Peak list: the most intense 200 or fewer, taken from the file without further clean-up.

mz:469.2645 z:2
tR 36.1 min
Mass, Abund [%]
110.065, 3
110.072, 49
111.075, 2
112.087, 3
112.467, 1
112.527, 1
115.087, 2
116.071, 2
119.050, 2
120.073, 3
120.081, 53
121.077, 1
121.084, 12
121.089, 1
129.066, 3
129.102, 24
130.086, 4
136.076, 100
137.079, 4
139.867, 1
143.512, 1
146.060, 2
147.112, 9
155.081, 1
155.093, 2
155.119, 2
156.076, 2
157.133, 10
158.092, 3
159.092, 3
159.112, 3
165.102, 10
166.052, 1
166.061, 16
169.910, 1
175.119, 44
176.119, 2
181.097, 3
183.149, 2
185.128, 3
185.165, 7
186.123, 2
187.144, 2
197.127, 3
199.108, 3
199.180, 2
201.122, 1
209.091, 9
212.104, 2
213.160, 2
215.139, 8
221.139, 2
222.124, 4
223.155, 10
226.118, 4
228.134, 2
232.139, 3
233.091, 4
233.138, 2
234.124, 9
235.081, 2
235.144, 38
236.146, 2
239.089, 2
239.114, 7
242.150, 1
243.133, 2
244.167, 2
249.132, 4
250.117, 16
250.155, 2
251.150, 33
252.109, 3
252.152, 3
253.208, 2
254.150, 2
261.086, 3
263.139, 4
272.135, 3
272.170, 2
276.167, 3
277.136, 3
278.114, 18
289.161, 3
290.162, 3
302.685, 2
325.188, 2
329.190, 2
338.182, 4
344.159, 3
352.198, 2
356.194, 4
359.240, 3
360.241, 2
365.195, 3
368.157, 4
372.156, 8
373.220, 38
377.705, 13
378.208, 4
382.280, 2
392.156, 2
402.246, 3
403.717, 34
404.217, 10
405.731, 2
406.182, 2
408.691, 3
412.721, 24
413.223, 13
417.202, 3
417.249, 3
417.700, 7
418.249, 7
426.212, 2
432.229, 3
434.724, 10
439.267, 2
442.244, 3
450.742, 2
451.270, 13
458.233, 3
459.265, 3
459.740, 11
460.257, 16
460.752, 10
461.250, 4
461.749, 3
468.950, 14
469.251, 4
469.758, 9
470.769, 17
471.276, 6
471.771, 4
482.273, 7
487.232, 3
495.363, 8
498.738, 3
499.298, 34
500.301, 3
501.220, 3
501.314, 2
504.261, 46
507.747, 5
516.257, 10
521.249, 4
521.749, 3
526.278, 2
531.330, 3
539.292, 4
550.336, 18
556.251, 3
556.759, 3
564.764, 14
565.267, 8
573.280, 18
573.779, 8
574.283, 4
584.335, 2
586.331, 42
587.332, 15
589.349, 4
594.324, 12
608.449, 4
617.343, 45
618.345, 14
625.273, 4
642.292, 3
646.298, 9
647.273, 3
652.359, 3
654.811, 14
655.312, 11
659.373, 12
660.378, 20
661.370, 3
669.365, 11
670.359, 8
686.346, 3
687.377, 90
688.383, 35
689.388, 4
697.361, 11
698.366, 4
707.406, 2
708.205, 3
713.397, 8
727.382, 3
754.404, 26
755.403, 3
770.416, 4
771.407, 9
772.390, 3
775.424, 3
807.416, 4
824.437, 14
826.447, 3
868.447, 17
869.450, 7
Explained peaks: [(687.377, "y6"), (110.072, "imm(H)"), (175.119, "y1"), (586.331, "y5"), (688.383, "y6 isotope"), (499.298, "y4"), (403.717, "y7-H2O^2+"), (251.150, "b2"), (412.721, "y7^2+"), (460.257, "prec-H2O^2+"), (587.332, "y5 isotope"), (824.437, "y7"), (413.223, "y7^2+ isotope"), (669.365, "y6-H2O"), (404.217, "y7-H2O^2+ isotope"), (460.752, "prec-NH3^2+"), (223.155, "a2"), (482.273, "y4-NH3"), (807.416, "y7-NH3"), (461.250, "prec-NH3^2+ isotope"), (689.388, "y6 2nd isotope"), (112.087, "imm(R-NH3)"), (402.246, "y3"), (158.092, "y1-NH3"), (289.161, "y2"), (272.135, "y2-NH3"), (252.152, "b2 isotope"), (500.301, "y4 isotope"), (461.749, "prec-NH3^2+ 2nd isotope"), (352.198, "b3"), (250.155, "y4^2+"), (111.075, "imm(H) isotope"), (325.188, "b6^2+"), (233.138, "b2-H2O")]
Potential peptides:
1. IHTSPLNR (prob. 99%)
Mods: none | Elemental formula: C40H68N14O12 | Calculated mass: 936.5141 Da | Precursor mass error: +0.4 ppm | Intensity explained: 32% | Bonds covered: 7 of 7 | From protein: Sperm acrosome membrane-associated protein 1 (SPACA1, Q9HBV2)

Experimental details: Biological source: Homo sapiens. The data were collected using HCD fragmentation.